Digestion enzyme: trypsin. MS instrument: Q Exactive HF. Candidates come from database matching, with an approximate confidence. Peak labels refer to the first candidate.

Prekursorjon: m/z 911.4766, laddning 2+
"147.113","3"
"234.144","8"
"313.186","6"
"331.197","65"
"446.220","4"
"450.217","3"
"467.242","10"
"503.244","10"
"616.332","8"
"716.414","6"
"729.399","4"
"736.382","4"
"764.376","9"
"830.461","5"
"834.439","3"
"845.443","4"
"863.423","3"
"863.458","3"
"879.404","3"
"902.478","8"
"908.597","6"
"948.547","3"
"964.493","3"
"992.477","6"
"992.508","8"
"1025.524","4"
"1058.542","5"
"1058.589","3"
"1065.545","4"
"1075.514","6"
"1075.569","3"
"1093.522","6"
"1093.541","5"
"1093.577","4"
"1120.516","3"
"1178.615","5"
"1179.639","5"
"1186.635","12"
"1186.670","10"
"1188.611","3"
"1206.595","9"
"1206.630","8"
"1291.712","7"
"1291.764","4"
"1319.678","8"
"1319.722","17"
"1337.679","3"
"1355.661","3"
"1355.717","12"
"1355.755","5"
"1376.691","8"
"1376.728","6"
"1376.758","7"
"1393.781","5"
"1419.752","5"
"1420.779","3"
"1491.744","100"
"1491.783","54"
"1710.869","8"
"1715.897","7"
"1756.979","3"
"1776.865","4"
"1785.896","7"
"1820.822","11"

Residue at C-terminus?
Lysine, K.

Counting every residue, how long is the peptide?
Number of residues: 16.

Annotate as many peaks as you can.
y1 +K (147.113); y2 +S (234.144); y3 +P (331.197); y4 +D (446.220); y5 +G (503.244); y6 +L (616.332); y8 +TL (830.461); y10 +VE (1058.589); y13 +PAE (1355.717); b3 +YFR (467.242); b6 +PAE (764.376); b7 +V (863.458); b8 +E (992.477); b9 +T (1093.522); b10 +L (1206.630); b11 +L (1319.678); b12 +G (1376.728); b13 +D (1491.744); y3-H2O (313.186); y13-H2O (1337.679); b3-NH3 (450.217); b7-H2O (845.443); b9-H2O (1075.514); b10-H2O (1188.611); a6 (736.382); a8 (964.493); a10 (1178.615); a11 (1291.712); precursor-H2O^2 (902.478)

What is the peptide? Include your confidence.
YFRPAEVETLLGDPSK 0.99

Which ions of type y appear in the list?
y1, y2, y3, y4, y5, y6, y8, y10 and y13.

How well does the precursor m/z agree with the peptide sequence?
We calculate m/z 911.4727, so the error is +4.3 ppm.

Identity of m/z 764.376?
At m/z 764.376 the ion is b6, which denotes the first 6 residues (YFRPAE), charge 1+.